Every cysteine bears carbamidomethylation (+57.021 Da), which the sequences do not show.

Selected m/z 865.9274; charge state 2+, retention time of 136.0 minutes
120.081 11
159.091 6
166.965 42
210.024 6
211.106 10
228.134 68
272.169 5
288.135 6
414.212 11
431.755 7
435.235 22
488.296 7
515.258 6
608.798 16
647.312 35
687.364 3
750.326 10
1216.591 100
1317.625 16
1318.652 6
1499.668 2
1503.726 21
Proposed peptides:
#1 VQWTPTGTNVPDYPR | strong, 90%
Elemental formula: C78H115N21O24
Monoisotopic mass: 1729.8424 Da
Share of listed intensity explained: 78%
Backbone bonds with an ion: 6 of 14
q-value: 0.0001
From protein: Sugar ABC transporter, periplasmic sugar-binding protein (PP_2264, Q88KM6)
Precursor neutral mass: 1729.840 Da
Annotation:
mz,ion
159.09,immonium W
211.11,b2-NH3
228.13,b2
272.17,y2
288.14,int. WT
414.21,b3
435.24,y3
515.26,b4
608.80,y11(2+)
647.31,y5
1216.59,y11
1317.63,y12
1503.73,y13

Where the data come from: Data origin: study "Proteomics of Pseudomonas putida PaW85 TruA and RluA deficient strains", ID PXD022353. The sample comes from Pseudomonas putida KT2440. Recorded for this sample: strain: PaW85 (KT2440 isogenic); material: whole cells; genotype: rluA deletion; medium: M9 glucose + casamino acids; time: mid-log phase. Peptides were generated by digestion with trypsin. Instrument = LTQ Orbitrap XL.